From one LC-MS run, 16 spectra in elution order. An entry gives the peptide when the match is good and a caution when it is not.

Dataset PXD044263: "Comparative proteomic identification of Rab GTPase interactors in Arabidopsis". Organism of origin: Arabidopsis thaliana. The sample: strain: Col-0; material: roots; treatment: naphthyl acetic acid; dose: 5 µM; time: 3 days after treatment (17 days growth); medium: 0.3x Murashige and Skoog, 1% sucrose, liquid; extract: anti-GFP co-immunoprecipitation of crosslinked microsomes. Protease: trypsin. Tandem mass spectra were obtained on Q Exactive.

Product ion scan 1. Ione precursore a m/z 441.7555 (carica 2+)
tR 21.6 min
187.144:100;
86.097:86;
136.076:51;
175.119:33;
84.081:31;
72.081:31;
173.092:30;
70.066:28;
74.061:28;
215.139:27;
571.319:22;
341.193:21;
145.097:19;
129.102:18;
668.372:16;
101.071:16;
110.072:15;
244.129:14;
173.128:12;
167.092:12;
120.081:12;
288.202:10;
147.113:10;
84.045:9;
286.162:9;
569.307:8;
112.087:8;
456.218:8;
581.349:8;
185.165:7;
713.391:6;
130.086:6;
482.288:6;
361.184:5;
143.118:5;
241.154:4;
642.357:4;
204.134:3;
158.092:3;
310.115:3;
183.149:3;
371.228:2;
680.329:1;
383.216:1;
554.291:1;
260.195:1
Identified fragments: {"immonium V": 72.081, "a1": 74.061, "immonium K-NH3": 84.081, "immonium L/I": 86.097, "immonium H": 110.072, "y1-H2O": 129.102, "y1-NH3": 130.086, "y1": 147.113, "a2": 187.144, "b2": 215.139, "internal-DH(+57.02)": 310.115, "y2": 341.193, "y3": 456.218, "y4": 569.307, "y5": 668.372}
First choice: TLVIDH(+57.02)K (confidence 0.75); something unlisted (confidence 0.25)

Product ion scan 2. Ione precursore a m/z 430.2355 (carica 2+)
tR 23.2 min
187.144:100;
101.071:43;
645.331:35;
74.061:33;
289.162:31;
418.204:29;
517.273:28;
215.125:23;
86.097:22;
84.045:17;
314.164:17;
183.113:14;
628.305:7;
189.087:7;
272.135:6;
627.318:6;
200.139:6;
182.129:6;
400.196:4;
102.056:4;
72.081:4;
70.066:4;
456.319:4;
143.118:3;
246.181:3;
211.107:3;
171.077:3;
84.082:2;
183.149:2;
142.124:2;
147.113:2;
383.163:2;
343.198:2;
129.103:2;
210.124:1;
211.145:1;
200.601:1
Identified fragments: -
First choice: unidentified

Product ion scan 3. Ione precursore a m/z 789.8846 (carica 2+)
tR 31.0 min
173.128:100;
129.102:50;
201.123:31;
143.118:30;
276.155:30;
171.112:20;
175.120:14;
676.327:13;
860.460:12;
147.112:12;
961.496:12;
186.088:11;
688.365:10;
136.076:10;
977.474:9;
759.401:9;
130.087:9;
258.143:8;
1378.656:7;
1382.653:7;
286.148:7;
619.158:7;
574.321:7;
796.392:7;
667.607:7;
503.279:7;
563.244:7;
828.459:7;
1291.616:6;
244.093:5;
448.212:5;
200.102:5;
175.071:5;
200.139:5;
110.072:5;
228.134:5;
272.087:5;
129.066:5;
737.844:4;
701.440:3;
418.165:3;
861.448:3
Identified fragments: {"a2": 173.128, "internal-SS": 175.071, "internal-AN": 186.088, "internal-NI-CO": 200.139, "b2": 201.123, "internal-NI": 228.134, "internal-DQ": 244.093, "y2-H2O": 258.143, "y2": 276.155, "y4": 503.279, "y5": 574.321, "y6": 688.365, "y14-NH3^2": 737.844, "y7": 759.401, "y8": 860.460, "y9": 961.496, "y12": 1291.616, "y13": 1378.656}
First choice: SISSDQTTANANIKE (confidence 0.99)
Elemental formula: C63H107N19O28
Bonds covered: 9 of 14

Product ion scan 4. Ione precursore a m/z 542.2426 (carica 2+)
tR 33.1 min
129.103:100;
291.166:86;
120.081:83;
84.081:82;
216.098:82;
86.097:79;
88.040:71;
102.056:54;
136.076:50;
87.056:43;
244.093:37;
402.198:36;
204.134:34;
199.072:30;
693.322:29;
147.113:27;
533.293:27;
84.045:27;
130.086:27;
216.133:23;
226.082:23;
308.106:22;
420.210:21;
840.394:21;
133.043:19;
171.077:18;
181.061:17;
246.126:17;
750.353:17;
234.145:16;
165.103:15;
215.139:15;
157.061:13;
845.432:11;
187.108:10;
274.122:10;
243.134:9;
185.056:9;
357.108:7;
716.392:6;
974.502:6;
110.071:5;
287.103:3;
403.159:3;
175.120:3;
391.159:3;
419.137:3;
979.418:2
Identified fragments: {"immonium E-H2O": 84.045, "immonium K-NH3": 84.081, "immonium L/I": 86.097, "a1": 87.056, "immonium E": 102.056, "immonium F": 120.081, "y1-H2O": 129.103, "y1-NH3": 130.086, "immonium C(cam)": 133.043, "y1": 147.113, "a2": 216.098, "y2-H2O": 216.133, "b2-H2O": 226.082, "y2": 234.145, "b2": 244.093, "internal-C(+57.02)L-CO": 246.126, "internal-C(+57.02)L": 274.122, "internal-FC(+57.02)": 308.106, "b3": 391.159, "y3-H2O": 402.198, "y3": 420.210, "y4": 533.293, "y5": 693.322, "y6": 840.394}
First choice: NEFC(+57.02)LE(+57.02)SK (confidence 0.75); something unlisted (confidence 0.25)

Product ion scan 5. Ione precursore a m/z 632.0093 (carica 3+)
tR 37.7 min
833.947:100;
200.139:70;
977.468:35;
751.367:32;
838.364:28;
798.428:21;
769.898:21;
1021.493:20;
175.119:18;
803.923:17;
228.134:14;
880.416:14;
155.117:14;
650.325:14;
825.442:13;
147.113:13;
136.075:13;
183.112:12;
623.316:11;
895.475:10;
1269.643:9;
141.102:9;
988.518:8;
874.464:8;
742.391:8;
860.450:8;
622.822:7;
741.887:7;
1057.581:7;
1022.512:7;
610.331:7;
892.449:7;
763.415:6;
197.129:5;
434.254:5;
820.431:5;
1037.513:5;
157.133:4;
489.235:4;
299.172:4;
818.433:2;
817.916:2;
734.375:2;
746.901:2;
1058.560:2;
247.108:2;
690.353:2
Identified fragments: {"y1": 147.113, "a2": 200.139, "b2": 228.134, "b3": 299.172, "y13^2": 741.887, "y13^2 iso1": 742.391, "y14^2": 798.428, "b15^2": 817.916, "b8-NH3": 820.431, "y15-NH3^2": 825.442, "y15^2": 833.947, "b16^2": 874.464, "y11": 1269.643}
First choice: NIAIGRPDEATRPD(+57.02)ALK (confidence 0.20); NIAIGRPDE(+57.02)ATRPDALK (confidence 0.15); something unlisted (confidence 0.65)

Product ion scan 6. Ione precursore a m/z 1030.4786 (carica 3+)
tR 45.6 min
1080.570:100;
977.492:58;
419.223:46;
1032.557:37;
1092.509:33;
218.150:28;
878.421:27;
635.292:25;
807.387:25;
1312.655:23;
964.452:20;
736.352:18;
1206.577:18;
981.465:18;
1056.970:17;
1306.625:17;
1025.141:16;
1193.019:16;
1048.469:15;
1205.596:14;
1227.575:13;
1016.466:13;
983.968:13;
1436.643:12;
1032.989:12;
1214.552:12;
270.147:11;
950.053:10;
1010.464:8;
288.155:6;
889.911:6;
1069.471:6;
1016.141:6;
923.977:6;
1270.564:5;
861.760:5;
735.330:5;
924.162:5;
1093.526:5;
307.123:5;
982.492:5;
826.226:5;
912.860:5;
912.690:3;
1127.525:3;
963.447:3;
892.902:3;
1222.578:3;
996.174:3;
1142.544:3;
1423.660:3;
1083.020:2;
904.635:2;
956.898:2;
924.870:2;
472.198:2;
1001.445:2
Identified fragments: {"y2": 218.150, "b3-H2O": 270.147, "b3": 288.155, "y4": 419.223, "y6": 635.292, "b14^2": 735.330, "y7": 736.352, "y8": 807.387, "y9": 878.421, "y10": 977.492, "b20-NH3^2": 1048.469, "b20^2": 1056.970, "y11": 1092.509, "y12": 1205.596, "y13": 1306.625, "b28^2": 1436.643}
First choice: SISSDQTTANANIKEGQTIDVAATSESNAK with a calcium ion in place of two protons (+37.947 Da) (unlocalised) (confidence 0.40); something unlisted (confidence 0.60)

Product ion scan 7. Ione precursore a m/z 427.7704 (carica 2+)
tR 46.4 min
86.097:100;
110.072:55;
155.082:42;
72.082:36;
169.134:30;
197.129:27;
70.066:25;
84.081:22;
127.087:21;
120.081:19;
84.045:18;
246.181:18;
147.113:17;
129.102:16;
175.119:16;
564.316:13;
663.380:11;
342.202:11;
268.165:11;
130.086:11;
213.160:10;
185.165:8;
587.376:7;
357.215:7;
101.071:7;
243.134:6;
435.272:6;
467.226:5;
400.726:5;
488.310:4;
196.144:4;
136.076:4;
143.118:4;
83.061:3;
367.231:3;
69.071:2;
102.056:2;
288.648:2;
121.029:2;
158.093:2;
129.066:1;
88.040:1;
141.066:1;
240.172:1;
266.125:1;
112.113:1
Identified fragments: {"a1": 70.066, "immonium V": 72.082, "immonium E-H2O": 84.045, "immonium K-NH3": 84.081, "immonium L/I": 86.097, "immonium E": 102.056, "a2": 127.087, "y1-H2O": 129.102, "y1-NH3": 130.086, "y1": 147.113, "b2": 155.082, "internal-IV-CO": 185.165, "internal-IV": 213.160, "a3": 240.172, "internal-IE": 243.134, "y2": 246.181, "b3": 268.165, "internal-VIE": 342.202, "y3-H2O": 357.215, "b4": 367.231, "y4": 488.310, "y5": 587.376}
First choice: (+26.02)-AGIVIEVK (confidence 0.85); something unlisted (confidence 0.15)
Bonds covered: 5 of 7

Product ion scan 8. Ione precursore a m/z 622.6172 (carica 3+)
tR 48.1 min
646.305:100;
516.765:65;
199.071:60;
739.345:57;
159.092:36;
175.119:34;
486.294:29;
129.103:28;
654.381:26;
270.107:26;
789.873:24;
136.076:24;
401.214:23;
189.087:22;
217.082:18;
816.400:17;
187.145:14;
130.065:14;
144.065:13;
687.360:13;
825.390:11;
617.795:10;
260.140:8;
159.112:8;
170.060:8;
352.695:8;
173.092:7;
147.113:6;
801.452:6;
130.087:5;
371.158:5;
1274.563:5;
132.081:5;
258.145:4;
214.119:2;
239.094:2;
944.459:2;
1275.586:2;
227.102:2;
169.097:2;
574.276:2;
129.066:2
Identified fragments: {"immonium W": 159.092, "internal-TA": 173.092, "y1": 175.119, "a2": 189.087, "b2-H2O": 199.071, "b2": 217.082, "internal-PE": 227.102, "b3-H2O": 270.107, "y5^2": 352.695, "b4-H2O": 371.158, "y3": 401.214, "y8^2": 516.765, "y9^2": 574.276, "y10^2": 617.795, "y11^2": 646.305, "y5-NH3": 687.360, "y12^2": 739.345, "y13^2": 789.873, "y6-NH3": 816.400, "y14^2": 825.390, "y7-NH3": 944.459}
First choice: DTATWGSDAQEFRPER (confidence 0.60); DTATWGSNAEEFRPER (confidence 0.40)

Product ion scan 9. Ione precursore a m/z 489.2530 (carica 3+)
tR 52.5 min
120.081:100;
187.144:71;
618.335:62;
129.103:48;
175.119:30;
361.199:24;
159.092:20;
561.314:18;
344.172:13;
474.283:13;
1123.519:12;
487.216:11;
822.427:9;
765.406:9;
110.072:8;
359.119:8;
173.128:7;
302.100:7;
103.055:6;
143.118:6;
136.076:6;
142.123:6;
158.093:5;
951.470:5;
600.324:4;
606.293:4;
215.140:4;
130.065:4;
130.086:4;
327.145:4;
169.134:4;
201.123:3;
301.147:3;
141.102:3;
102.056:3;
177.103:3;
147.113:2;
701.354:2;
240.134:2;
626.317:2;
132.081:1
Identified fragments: {"immonium E": 102.056, "immonium F": 120.081, "y1-NH3": 158.093, "immonium W": 159.092, "internal-SL-CO": 173.128, "y1": 175.119, "a2": 187.144, "internal-SL": 201.123, "b2": 215.140, "internal-D(+57.02)E": 302.100, "y2-NH3": 344.172, "internal-D(+57.02)EG": 359.119, "y2": 361.199, "y3": 474.283, "internal-KD(+57.02)EG": 487.216, "y4": 561.314, "y5-H2O": 600.324, "y5": 618.335, "y10^2": 626.317, "b6": 701.354, "y6": 765.406, "y7": 822.427, "y8": 951.470, "y9": 1123.519}
First choice: TIKD(+57.02)EGFGSLWR (confidence 0.70); something unlisted (confidence 0.30)

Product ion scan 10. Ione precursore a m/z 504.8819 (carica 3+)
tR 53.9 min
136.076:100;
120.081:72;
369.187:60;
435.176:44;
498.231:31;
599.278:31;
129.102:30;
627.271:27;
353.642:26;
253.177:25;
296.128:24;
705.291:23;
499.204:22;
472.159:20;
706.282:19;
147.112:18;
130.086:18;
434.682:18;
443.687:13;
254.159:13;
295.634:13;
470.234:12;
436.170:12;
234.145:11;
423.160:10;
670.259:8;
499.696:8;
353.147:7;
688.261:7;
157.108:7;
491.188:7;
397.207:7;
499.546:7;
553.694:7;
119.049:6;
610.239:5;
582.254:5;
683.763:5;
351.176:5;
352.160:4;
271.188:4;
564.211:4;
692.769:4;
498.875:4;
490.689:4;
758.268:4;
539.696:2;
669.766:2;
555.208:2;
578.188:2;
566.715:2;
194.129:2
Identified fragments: {"immonium F": 120.081, "y1-H2O": 129.102, "y1-NH3": 130.086, "immonium Y": 136.076, "y1": 147.112, "b2": 254.159, "b3-H2O": 351.176, "b3-NH3": 352.160, "y5-H2O^2": 353.147, "y5-NH3^2": 353.642, "b3": 369.187, "y6-H2O^2": 434.682, "y6-NH3^2": 435.176, "y6^2": 443.687, "a4": 470.234, "b7^2": 472.159, "b4": 498.231, "precursor-H2O^3": 498.875, "precursor-NH3^3": 499.204, "y7-NH3^2": 499.696, "b8^2": 553.694, "y8-NH3^2": 564.211, "a5": 599.278, "b9^2": 610.239, "b5": 627.271, "y10-H2O^2": 669.766, "y10-NH3^2": 670.259, "b10^2": 683.763, "y5-H2O": 705.291, "y5-NH3": 706.282}
First choice: RPDEEYDYLFK and a calcium ion in place of two protons (+37.947 Da), position not fixed by the fragments (confidence 0.90)

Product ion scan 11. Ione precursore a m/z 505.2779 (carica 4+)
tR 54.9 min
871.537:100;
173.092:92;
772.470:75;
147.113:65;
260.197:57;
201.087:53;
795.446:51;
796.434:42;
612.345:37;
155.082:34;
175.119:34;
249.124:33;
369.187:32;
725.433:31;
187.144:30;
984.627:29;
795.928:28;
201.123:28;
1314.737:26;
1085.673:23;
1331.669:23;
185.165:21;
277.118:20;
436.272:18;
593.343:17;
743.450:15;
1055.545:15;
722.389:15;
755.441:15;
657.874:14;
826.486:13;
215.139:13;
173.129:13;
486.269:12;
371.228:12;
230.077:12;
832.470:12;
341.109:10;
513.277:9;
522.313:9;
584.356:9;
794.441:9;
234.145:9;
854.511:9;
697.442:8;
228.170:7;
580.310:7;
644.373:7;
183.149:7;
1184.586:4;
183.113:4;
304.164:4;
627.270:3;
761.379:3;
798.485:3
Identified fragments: {"y1": 147.113, "a2": 173.092, "internal-TL-CO": 187.144, "b2": 201.087, "internal-TL": 215.139, "internal-VK": 228.170, "internal-GD(+57.02)": 230.077, "internal-FE-CO": 249.124, "y2": 260.197, "internal-FE": 277.118, "y3-H2O": 371.228, "y7^2": 436.272, "internal-NRIE": 513.277, "y11^2": 657.874, "y12^2": 722.389, "y6-NH3": 755.441, "b7": 761.379, "y6": 772.470, "y13^2": 795.928, "y13^2 iso1": 796.434, "y7-NH3": 854.511, "y7": 871.537, "y8": 984.627, "y9": 1085.673, "y11": 1314.737}
First choice: AEVKFEGD(+57.02)TLVNRIELK (confidence 0.90)
Elemental formula: C89H148N24O29
Bonds covered: 11 of 16
Source protein: Green fluorescent protein (GFP, P42212)
Protein positions: 110-126

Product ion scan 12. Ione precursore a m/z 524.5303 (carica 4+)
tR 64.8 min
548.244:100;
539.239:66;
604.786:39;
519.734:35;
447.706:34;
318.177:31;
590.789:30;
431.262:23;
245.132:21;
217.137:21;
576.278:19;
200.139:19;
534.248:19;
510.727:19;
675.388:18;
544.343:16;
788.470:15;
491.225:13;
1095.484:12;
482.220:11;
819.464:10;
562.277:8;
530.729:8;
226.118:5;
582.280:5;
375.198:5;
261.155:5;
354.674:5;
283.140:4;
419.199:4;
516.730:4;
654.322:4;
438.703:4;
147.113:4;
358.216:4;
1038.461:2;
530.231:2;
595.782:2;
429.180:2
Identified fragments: {"y1": 147.113, "internal-IM-CO": 217.137, "internal-IM": 245.132, "y2": 261.155, "y3": 318.177, "b5^2": 354.674, "internal-IML": 358.216, "y4": 431.262, "b7-H2O^2": 438.703, "b7^2": 447.706, "b8-H2O^2": 482.220, "b8^2": 491.225, "b9-H2O^2": 539.239, "y5": 544.343, "b9^2": 548.244, "b10-H2O^2": 595.782, "b10^2": 604.786, "b11^2": 654.322, "y6": 675.388, "y7": 788.470, "b9": 1095.484}
First choice: ELRD(+57.02)HADSNIVIMLIGNK (confidence 0.30); E(+57.02)LRDHADSNIVIMLIGNK (confidence 0.20); ELRDH(+57.02)ADSNIVIMLIGNK (confidence 0.10); (+57.02)-ELRDHADSNIVIMLIGNK (confidence 0.10); something unlisted (confidence 0.30)

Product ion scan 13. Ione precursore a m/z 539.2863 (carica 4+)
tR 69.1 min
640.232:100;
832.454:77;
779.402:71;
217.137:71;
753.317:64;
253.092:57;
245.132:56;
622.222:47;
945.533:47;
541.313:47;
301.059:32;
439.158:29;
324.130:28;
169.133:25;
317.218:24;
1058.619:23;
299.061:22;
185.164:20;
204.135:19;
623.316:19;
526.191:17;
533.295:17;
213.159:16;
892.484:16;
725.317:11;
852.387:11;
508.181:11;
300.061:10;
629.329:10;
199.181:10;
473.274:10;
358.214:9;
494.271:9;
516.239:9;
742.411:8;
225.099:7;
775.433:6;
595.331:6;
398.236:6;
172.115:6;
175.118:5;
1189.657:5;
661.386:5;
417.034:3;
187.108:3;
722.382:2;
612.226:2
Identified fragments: -
First choice: unidentified

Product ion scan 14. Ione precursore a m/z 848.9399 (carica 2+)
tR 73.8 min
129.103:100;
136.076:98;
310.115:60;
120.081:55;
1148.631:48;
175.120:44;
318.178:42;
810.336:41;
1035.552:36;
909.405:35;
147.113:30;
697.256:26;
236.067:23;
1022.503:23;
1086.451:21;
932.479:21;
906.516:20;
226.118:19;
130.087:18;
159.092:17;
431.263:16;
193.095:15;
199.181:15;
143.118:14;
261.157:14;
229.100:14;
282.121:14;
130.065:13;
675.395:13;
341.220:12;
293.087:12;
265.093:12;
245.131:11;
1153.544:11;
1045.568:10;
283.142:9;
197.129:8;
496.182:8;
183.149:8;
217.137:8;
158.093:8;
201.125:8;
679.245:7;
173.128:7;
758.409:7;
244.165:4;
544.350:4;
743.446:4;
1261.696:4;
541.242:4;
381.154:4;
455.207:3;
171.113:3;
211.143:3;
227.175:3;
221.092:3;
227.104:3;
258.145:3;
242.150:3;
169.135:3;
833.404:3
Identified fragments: {"y1-H2O": 129.103, "y1-NH3": 130.087, "y1": 147.113, "y2": 261.157, "a2": 282.121, "b2": 310.115, "y3": 318.178, "b3": 381.154, "y4": 431.263, "b8^2": 455.207, "b4": 496.182, "y5": 544.350, "y6": 675.395, "b6-H2O": 679.245, "b6": 697.256, "b7": 810.336, "b8": 909.405, "b9": 1022.503, "b10": 1153.544}
First choice: D(+57.02)HADSNIVIMLIGNK (confidence 0.45); DH(+57.02)ADSNIVIMLIGNK (confidence 0.25); something unlisted (confidence 0.30)

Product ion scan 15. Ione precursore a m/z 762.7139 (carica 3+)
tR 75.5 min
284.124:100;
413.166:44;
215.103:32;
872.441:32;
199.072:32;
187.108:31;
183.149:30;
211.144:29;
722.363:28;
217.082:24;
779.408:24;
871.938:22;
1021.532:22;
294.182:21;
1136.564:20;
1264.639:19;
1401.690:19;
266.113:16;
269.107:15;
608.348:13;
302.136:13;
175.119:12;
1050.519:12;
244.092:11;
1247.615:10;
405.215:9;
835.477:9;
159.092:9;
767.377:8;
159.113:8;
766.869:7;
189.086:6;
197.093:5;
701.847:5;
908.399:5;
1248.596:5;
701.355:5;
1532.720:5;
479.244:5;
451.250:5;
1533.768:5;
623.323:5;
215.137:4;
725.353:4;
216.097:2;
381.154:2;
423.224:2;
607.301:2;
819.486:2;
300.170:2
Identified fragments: {"immonium W": 159.092, "internal-LP-CO": 183.149, "a2": 187.108, "internal-SE-CO": 189.086, "b2-H2O": 197.093, "internal-SE-H2O": 199.072, "internal-LP": 211.144, "b2": 215.103, "internal-QD-CO": 216.097, "internal-SE": 217.082, "internal-QD": 244.092, "internal-MH": 269.107, "b3-H2O": 284.124, "y2": 294.182, "internal-WL": 300.170, "b3": 302.136, "internal-HQD": 381.154, "y3-H2O": 405.215, "b4-H2O": 413.166, "y3": 423.224, "internal-PIMH": 479.244, "internal-PIMHQ": 607.301, "y5": 608.348, "y11^2": 701.355, "y12^2": 766.869, "y12^2 iso1": 767.377, "y7": 835.477, "y14^2": 871.938, "y14^2 iso1": 872.441, "y8": 1021.532, "y9": 1136.564, "y10-NH3": 1247.615, "y10": 1264.639, "y11": 1401.690, "y12": 1532.720}
First choice: (+27.99)-SVSELPIMHQDWLNGKEFK (confidence 0.75); SVS(+27.99)ELPIMHQDWLNGKEFK (confidence 0.15); something unlisted (confidence 0.10)

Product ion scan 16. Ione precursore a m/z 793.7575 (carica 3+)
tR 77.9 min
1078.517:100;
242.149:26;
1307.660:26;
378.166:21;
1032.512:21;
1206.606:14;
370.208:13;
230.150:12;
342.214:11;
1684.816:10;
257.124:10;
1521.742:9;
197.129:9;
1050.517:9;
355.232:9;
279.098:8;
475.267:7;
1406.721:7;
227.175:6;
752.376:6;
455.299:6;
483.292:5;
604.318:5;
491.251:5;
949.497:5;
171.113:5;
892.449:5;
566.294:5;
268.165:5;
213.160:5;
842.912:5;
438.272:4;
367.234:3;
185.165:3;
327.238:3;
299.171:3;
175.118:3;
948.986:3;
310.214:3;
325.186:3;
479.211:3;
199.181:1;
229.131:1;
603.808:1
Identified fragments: {"internal-LG": 171.113, "y1": 175.118, "internal-LV-CO": 185.165, "internal-LL-CO": 199.181, "internal-LV": 213.160, "internal-LL": 227.175, "y4-H2O^2": 229.131, "internal-TK": 230.150, "b3": 242.149, "internal-YD": 279.098, "b4": 299.171, "a5": 342.214, "internal-LGAL": 355.232, "b5": 370.208, "internal-VYD": 378.166, "a6": 455.299, "y4": 475.267, "internal-YDVT": 479.211, "b6": 483.292, "internal-LVYD": 491.251, "y10^2": 603.808, "y13-H2O^2": 752.376, "y14^2": 842.912, "y15^2": 892.449, "y16^2": 948.986, "y9": 1078.517, "y10": 1206.606, "y11": 1307.660, "y12": 1406.721, "y13": 1521.742, "y14": 1684.816}
First choice: GALGALLVYDVTKPT(+27.99)TFENVSR (confidence 0.40); GALGALLVYDVTKPTT(+27.99)FENVSR (confidence 0.40); GALGALLVYDVTKPTTFENVS(+27.99)R (confidence 0.10); something unlisted (confidence 0.10)